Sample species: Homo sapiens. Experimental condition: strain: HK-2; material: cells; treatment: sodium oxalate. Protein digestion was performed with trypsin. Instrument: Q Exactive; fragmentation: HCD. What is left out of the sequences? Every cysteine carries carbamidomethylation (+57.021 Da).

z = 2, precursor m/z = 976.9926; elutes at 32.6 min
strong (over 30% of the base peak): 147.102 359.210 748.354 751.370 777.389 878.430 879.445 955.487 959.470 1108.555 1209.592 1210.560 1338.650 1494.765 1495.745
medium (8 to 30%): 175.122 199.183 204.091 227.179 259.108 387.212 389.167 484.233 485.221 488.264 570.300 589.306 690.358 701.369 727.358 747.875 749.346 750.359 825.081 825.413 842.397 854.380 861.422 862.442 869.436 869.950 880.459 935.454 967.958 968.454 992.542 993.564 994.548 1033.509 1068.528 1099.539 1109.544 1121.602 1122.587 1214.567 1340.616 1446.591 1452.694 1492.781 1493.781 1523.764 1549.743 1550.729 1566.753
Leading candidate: LLCGK[Carbamyl]ETMVTSTTEPSR, probability 0.40; else none of these, probability 0.60
Assignments:
- y1, 175.122
- a2, 199.183
- b2, 227.179
- y3, 359.210
- b3, 387.212
- internal CGK[Carbamyl], 389.167
- y4, 488.264
- y5, 589.306
- y6, 690.358
- b6-NH3, 727.358
- y7, 777.389
- y8-NH3, 861.422
- y8, 878.430
- y10, 1108.555
- y11, 1209.592
- y12, 1338.650
- y14-NH3, 1549.743
- y14, 1566.753